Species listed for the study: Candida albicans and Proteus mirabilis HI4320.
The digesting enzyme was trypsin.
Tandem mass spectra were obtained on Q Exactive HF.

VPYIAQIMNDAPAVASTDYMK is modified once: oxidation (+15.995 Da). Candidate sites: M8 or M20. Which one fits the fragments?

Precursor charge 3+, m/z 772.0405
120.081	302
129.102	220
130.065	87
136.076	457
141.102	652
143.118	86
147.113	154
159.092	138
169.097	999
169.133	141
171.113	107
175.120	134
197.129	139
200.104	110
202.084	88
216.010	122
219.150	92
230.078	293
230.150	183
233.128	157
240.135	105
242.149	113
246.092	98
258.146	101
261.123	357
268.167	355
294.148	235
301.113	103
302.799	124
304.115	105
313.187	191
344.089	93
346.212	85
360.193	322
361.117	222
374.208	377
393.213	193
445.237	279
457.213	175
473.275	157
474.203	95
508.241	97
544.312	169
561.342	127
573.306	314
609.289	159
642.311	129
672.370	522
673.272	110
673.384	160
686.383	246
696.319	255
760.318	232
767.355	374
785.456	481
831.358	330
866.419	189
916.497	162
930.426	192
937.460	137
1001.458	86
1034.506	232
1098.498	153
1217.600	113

The answer is M20, corresponding to VPYIAQIMNDAPAVASTDYM(ox)K. It is M20, and not M8, that fits y2 at 294.148, y6 at 760.318 and y7 at 831.358.

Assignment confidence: 99%
Ion assignments: 672.370 [b6], 785.456 [b7], 136.076 [imm Y], 374.208 [internal PYI], 767.355 [y7-CH4SO], 268.167 [internal PAV], 831.358 [y7], 360.193 [b3], 573.306 [internal PYIAQ], 696.319 [y6-CH4SO], 686.383 [internal PYIAQI], 294.148 [y2], 760.318 [y6], 361.117 [internal MND], 129.102 [y1-H2O], 393.213 [y3-CH4SO], 930.426 [y8], 313.187 [internal IAQ], 230.150 [y2-CH4SO], 457.213 [y3], 544.312 [b5], 916.497 [b8], 609.289 [y5-CH4SO], 473.275 [b4], 147.113 [y1], 169.133 [a2], 197.129 [b2], 937.460 [y9-CH4SO], 242.149 [internal AVA], 304.115 [internal STD], 240.135 [internal APA], 301.113 [internal NDA], 258.146 [internal VAS], 508.241 [y4-CH4SO], 474.203 [internal IMND], 1001.458 [y9]